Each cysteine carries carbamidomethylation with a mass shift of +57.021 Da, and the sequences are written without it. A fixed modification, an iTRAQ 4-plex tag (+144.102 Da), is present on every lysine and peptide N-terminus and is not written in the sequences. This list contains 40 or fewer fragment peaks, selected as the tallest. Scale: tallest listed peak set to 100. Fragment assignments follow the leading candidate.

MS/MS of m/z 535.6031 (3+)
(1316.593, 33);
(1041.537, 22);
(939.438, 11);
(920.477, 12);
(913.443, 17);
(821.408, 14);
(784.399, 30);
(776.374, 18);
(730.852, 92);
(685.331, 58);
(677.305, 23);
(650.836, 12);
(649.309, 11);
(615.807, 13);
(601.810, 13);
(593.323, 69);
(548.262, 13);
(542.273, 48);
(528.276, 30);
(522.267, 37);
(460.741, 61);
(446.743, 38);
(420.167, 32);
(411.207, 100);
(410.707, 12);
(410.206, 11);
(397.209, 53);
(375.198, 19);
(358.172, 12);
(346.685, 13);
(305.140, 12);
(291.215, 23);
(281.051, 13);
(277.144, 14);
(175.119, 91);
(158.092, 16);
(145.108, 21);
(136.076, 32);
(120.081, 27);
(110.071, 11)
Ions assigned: y1 = 175.12, y3 = 375.20, y4 = 522.27, y5 = 685.33, y6 = 784.40, y7 = 913.44, y8++ = 593.32, y9++ = 650.84, b1 = 305.14, b2 = 420.17, b3++ = 346.69, b4 = 821.41, b4++ = 411.21, b5 = 920.48, b5++ = 460.74, b6++ = 542.27, b7++ = 615.81, y1-NH3 = 158.09, y3-NH3 = 358.17, a1 = 277.14, internal-VYF = 410.21, F immonium = 120.08, Y immonium = 136.08, cleaved tag = 145.11
Peptide call: CDKEVYFAER
How sure: very strong
Elemental formula: C65[13C]6H109N17[15N]2O21S
Calculated monoisotopic mass: 1603.7908 Da
Error: -2.1 ppm
Share of listed intensity explained: 65%
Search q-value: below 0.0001
Protein match: Cysteine-rich protein 1 (Crip1, P63254)
Protein positions: 7-16
Neutral mass: 1603.787 Da
Order not fixed by the main ion series: A8-E9

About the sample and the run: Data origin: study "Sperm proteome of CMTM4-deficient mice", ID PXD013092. This sample is of Mus musculus origin. Sample conditions: material: sperm; itraq mix: Cmtm4 knockout and wild type. Cleavage enzyme: trypsin. Note that the instrument was Q Exactive.